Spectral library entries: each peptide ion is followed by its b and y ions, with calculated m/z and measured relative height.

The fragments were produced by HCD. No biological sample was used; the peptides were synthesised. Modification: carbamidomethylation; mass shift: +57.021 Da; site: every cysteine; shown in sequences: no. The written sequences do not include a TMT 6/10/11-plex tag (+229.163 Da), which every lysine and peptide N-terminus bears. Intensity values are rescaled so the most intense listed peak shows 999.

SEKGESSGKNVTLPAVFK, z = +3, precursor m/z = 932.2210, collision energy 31
376.276	624	y1
523.344	375	y2
622.413	125	y3
789.459	125	b9++
790.502	999	y5
846.480	375	b10++
896.014	250	b11++
903.586	250	y6
946.538	500	b12++
989.567	250	b5
1003.080	500	b13++
1004.634	125	y7

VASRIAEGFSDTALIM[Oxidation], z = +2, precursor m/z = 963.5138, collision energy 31
166.053	130	y1
279.137	150	y2
329.239	30	b1
392.221	30	y3
400.276	20	b2
580.835	10	b9++
624.351	10	b10++
643.409	10	b4
681.864	320	b11++
732.388	140	b12++
763.880	30	y14++
767.907	669	b13++
824.449	999	b14++
827.530	20	b6
880.991	480	b15++
956.573	50	b7
1160.662	30	b9
1247.695	10	b10
1362.721	60	b11
1463.769	20	b12
1534.806	70	b13
1597.789	10	y15
1647.890	80	b14
1760.974	10	b15

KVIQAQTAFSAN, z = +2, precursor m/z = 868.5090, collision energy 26
133.061	50	y1
204.098	50	y2
291.130	60	y3
438.198	120	y4
509.235	50	y5
563.871	120	b6++
587.428	30	b1
610.283	30	y6
614.395	330	b7++
649.913	839	b8++
686.497	20	b2
723.448	999	b9++
738.342	30	y7
766.964	949	b10++
799.581	100	b3
802.482	599	b11++
927.639	60	b4
998.676	50	b5
1126.735	90	b6
1227.782	60	b7
1298.820	60	b8
1445.888	30	b9